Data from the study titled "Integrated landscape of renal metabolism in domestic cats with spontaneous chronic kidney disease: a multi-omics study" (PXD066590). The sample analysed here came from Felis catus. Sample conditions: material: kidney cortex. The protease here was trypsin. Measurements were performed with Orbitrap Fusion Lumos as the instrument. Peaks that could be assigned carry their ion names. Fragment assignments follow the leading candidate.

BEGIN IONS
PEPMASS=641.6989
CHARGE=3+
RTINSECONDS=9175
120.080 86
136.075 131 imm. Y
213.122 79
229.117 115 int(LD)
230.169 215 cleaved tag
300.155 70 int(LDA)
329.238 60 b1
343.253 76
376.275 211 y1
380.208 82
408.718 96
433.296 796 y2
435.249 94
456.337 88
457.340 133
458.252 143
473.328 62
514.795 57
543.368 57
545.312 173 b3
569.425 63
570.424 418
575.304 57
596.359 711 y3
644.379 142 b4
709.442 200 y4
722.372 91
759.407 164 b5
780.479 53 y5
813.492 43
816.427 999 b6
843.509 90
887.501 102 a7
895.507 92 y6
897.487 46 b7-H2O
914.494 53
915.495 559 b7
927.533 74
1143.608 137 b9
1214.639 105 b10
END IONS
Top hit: [TMT6plex]-VTDVDGVLDALYGK[TMT6plex] [99%]
Mods: a TMT 6/10/11-plex tag on the N-terminus and a TMT 6/10/11-plex tag on K14
Monoisotopic mass: 1922.0766 Da
Matched intensity: 72%
Bond coverage: 12 of 13
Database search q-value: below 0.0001
Protein: PYD and CARD domain containing (PYCARD, A0ABI7YZT8)
Protein positions: 126-139
Precursor neutral mass: 1922.075 Da
Residues the ladder does not order: T2-D3